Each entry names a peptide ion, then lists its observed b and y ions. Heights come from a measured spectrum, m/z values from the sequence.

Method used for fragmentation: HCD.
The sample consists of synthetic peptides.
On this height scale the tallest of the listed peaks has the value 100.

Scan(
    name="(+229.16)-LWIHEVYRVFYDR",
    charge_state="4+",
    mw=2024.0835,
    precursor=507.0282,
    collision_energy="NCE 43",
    msms=[(175.119, 55, "y1"), (290.146, 5, "y2"), (343.254, 100, "b1"), (390.242, 8, "b4^2"), (428.227, 2, "y6^2"), (453.209, 8, "y3"), (454.763, 7, "b5^2"), (461.898, 2, "y10^3"), (504.297, 3, "b6^2"), (509.759, 3, "y7^2"), (529.334, 64, "b2"), (559.293, 11, "y8^2"), (600.278, 15, "y4"), (623.814, 13, "y9^2"), (642.418, 24, "b3"), (692.344, 6, "y10^2"), (699.346, 14, "y5"), (748.886, 1, "y11^2")]
)

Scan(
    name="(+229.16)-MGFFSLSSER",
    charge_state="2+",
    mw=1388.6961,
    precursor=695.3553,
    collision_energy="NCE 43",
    msms=[(175.119, 100, "y1"), (304.162, 10, "y2"), (361.211, 34, "b1"), (391.194, 16, "y3"), (418.232, 33, "b2"), (478.226, 13, "y4"), (565.301, 63, "b3"), (591.310, 8, "y5"), (678.342, 14, "y6"), (712.369, 43, "b4"), (799.401, 54, "b5"), (825.410, 11, "y7"), (912.485, 11, "b6"), (972.479, 6, "y8"), (999.517, 8, "b7"), (1029.500, 22, "y9"), (1086.549, 2, "b8")]
)

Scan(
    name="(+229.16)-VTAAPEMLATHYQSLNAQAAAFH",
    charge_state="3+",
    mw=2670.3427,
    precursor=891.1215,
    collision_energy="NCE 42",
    msms=[(156.077, 100, "y1"), (303.145, 18, "y2"), (329.239, 18, "b1"), (374.182, 6, "y3"), (430.286, 16, "b2"), (445.219, 4, "y4"), (501.323, 31, "b3"), (516.257, 3, "y5"), (572.361, 57, "b4"), (669.413, 1, "b5"), (676.366, 5, "b11^2"), (757.897, 4, "b12^2"), (798.456, 33, "b6"), (821.927, 4, "b13^2"), (865.443, 3, "b14^2"), (929.496, 18, "b7"), (979.006, 2, "b16^2"), (1014.525, 2, "b17^2"), (1042.580, 6, "b8"), (1113.618, 6, "b9"), (1214.665, 5, "b10")]
)

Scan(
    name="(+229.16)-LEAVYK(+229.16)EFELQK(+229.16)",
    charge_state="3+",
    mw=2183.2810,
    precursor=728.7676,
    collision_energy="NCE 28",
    msms=[(343.254, 48, "b1"), (376.276, 52, "y1"), (472.297, 57, "b2"), (504.334, 48, "y2"), (543.334, 38, "b3"), (581.865, 38, "b6^2"), (617.418, 57, "y3"), (642.402, 38, "b4"), (646.387, 76, "b7^2"), (690.419, 19, "y7^2"), (719.921, 33, "b8^2"), (746.461, 33, "y4"), (771.950, 48, "y8^2"), (784.442, 100, "b9^2"), (805.466, 19, "b5"), (821.484, 24, "y9^2"), (840.984, 38, "b10^2"), (857.003, 57, "y10^2"), (893.529, 48, "y5"), (905.014, 29, "b11^2"), (921.524, 76, "y11^2"), (1022.572, 33, "y6"), (1162.724, 5, "b6"), (1291.766, 5, "b7"), (1542.893, 5, "y8"), (1567.877, 10, "b9")]
)

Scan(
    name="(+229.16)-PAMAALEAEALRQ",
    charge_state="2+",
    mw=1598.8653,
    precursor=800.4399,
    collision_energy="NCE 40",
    msms=[(147.076, 18, "y1"), (303.178, 13, "y2"), (327.223, 6, "b1"), (398.260, 86, "b2"), (416.262, 9, "y3"), (487.299, 55, "y4"), (529.301, 64, "b3"), (600.338, 58, "b4"), (616.341, 5, "y5"), (671.375, 100, "b5"), (687.378, 49, "y6"), (727.405, 14, "b12^2"), (784.459, 49, "b6"), (816.421, 8, "y7"), (913.501, 50, "b7"), (929.505, 11, "y8"), (984.539, 22, "b8"), (1000.542, 18, "y9"), (1071.579, 22, "y10"), (1113.581, 23, "b9"), (1184.618, 11, "b10"), (1202.620, 13, "y11"), (1273.657, 13, "y12"), (1297.702, 9, "b11")]
)

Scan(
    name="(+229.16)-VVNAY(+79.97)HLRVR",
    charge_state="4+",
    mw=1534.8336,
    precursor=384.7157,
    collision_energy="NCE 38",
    msms=[(175.119, 21, "y1"), (215.648, 3, "y3^2"), (227.482, 6, "y5^3"), (272.190, 14, "y4^2"), (274.187, 11, "y2"), (308.492, 2, "y6^3"), (329.239, 100, "b1"), (332.171, 1, "y7^3"), (340.719, 40, "y5^2"), (428.307, 20, "b2"), (430.288, 3, "y3"), (462.234, 9, "y6^2"), (497.753, 8, "y7^2"), (542.350, 5, "b3"), (543.373, 4, "y4"), (554.774, 2, "y8^2")]
)

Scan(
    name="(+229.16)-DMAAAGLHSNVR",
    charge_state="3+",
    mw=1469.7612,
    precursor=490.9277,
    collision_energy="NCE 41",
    msms=[(175.119, 34, "y1"), (274.187, 7, "y2"), (306.664, 34, "y5^2"), (345.197, 35, "b1"), (363.206, 1, "y6^2"), (388.230, 22, "y3"), (391.717, 2, "y7^2"), (427.236, 2, "y8^2"), (475.262, 100, "y4"), (476.238, 52, "b2"), (498.760, 2, "b8^2"), (542.276, 1, "b9^2"), (547.275, 98, "b3"), (612.321, 56, "y5"), (618.312, 93, "b4"), (689.349, 40, "b5"), (725.405, 7, "y6"), (746.370, 76, "b6"), (782.427, 18, "y7"), (853.464, 10, "y8"), (859.455, 10, "b7"), (924.501, 5, "y9"), (995.538, 2, "y10")]
)

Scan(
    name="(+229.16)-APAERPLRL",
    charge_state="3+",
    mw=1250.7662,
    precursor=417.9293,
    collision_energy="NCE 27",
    msms=[(132.102, 8, "y1"), (249.674, 22, "y4^2"), (288.203, 3, "y2"), (301.207, 56, "b1"), (327.724, 51, "y5^2"), (377.724, 85, "b5^2"), (392.245, 5, "y6^2"), (401.287, 5, "y3"), (426.250, 4, "b6^2"), (469.297, 69, "b3"), (476.290, 19, "y8^2"), (482.793, 26, "b7^2"), (498.340, 100, "y4"), (598.340, 34, "b4")]
)

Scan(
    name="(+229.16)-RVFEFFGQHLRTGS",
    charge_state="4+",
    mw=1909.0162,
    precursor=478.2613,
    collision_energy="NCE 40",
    msms=[(106.050, 9, "y1"), (163.071, 4, "y2"), (193.639, 9, "b1^2"), (243.174, 1, "b2^2"), (264.119, 5, "y3"), (316.708, 9, "b3^2"), (335.685, 27, "y6^2"), (381.229, 99, "b4^2"), (386.271, 5, "b1"), (420.220, 40, "y4"), (428.225, 2, "y8^2"), (454.763, 69, "b5^2"), (459.914, 2, "b9^3"), (501.759, 3, "y9^2"), (528.297, 30, "b6^2"), (533.304, 100, "y5"), (549.642, 3, "b11^3"), (556.808, 53, "b7^2"), (575.294, 4, "y10^2"), (583.325, 6, "b12^3"), (620.837, 34, "b8^2"), (632.408, 3, "b3"), (670.363, 41, "y6"), (689.367, 3, "b9^2"), (761.451, 17, "b4"), (798.422, 3, "y7"), (855.443, 6, "y8"), (908.519, 10, "b5"), (1055.588, 3, "b6"), (1112.609, 10, "b7")]
)

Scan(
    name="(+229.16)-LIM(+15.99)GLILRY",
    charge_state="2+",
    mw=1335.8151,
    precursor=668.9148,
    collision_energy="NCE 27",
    msms=[(343.254, 53, "b1"), (451.266, 9, "y3"), (456.338, 33, "b2"), (578.378, 100, "b8^2"), (603.374, 15, "b3"), (734.456, 31, "y6"), (773.479, 34, "b5"), (881.491, 36, "y7"), (886.563, 46, "b6"), (994.575, 40, "y8"), (999.647, 21, "b7")]
)

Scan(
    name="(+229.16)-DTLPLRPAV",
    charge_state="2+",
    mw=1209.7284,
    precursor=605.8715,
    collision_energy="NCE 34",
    msms=[(189.123, 2, "y2"), (286.176, 31, "y3"), (345.197, 27, "b1"), (442.277, 3, "y4"), (446.245, 14, "b2"), (463.287, 100, "b6^2"), (511.813, 2, "b7^2"), (547.332, 8, "b8^2"), (559.329, 33, "b3"), (652.414, 10, "y6"), (656.382, 2, "b4"), (765.498, 3, "y7"), (769.466, 5, "b5"), (866.546, 11, "y8")]
)

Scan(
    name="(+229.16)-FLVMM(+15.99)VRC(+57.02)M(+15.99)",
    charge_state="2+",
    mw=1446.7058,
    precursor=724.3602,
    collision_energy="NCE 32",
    msms=[(166.053, 30, "y1"), (326.084, 39, "y2"), (377.239, 100, "b1"), (490.323, 96, "b2"), (561.822, 24, "b7^2"), (581.253, 16, "y4"), (589.391, 87, "b3"), (641.837, 41, "b8^2"), (720.432, 75, "b4"), (859.329, 20, "y6"), (867.467, 33, "b5"), (958.398, 20, "y7"), (966.535, 23, "b6"), (1071.482, 35, "y8")]
)

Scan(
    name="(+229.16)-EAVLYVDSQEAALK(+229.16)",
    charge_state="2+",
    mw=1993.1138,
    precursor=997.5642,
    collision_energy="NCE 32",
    msms=[(359.213, 36, "b1"), (376.276, 70, "y1"), (430.250, 61, "b2"), (489.360, 41, "y2"), (529.318, 100, "b3"), (560.397, 30, "y3"), (631.434, 34, "y4"), (642.402, 90, "b4"), (760.477, 19, "y5"), (805.466, 62, "b5"), (888.535, 8, "y6"), (904.534, 35, "b6"), (975.567, 63, "y7"), (1019.561, 55, "b7"), (1090.594, 46, "y8"), (1106.593, 9, "b8"), (1189.663, 38, "y9"), (1234.652, 8, "b9"), (1352.726, 44, "y10"), (1363.694, 16, "b10"), (1434.731, 14, "b11"), (1465.810, 36, "y11"), (1505.769, 15, "b12"), (1564.878, 9, "y12"), (1618.853, 10, "b13"), (1635.916, 10, "y13")]
)